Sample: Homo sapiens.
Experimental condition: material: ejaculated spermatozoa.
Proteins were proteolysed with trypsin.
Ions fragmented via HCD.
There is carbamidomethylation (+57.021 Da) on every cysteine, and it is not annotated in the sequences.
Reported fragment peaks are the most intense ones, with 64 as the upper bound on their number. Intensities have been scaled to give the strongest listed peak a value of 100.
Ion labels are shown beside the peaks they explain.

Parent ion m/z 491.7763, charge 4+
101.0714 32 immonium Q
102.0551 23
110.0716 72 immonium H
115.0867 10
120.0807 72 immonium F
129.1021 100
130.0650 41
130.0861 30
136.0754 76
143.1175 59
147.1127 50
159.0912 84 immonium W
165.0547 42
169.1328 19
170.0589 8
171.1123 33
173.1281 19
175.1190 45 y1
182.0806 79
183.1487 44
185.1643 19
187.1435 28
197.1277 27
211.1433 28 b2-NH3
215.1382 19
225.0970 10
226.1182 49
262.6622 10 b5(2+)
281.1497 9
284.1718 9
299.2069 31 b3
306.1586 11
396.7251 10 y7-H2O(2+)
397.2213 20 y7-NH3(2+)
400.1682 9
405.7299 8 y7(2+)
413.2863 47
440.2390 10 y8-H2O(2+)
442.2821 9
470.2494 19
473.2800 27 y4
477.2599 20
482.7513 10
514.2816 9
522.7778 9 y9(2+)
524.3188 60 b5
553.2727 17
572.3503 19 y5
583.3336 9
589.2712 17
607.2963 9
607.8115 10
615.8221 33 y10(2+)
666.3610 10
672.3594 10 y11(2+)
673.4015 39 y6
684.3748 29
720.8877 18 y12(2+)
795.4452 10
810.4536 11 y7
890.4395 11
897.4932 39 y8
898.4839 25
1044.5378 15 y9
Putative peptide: KVAPQPLWFSHTVANLR (prob. 99%)
Modifications: none; Molecular formula: C92H142N26O22; Calculated mass: 1963.0792 Da; Protein's organism: Homo sapiens; Measured neutral mass: 1963.076 Da; Residues the ladder does not order: K1-A3, P4-Q5, A14-L16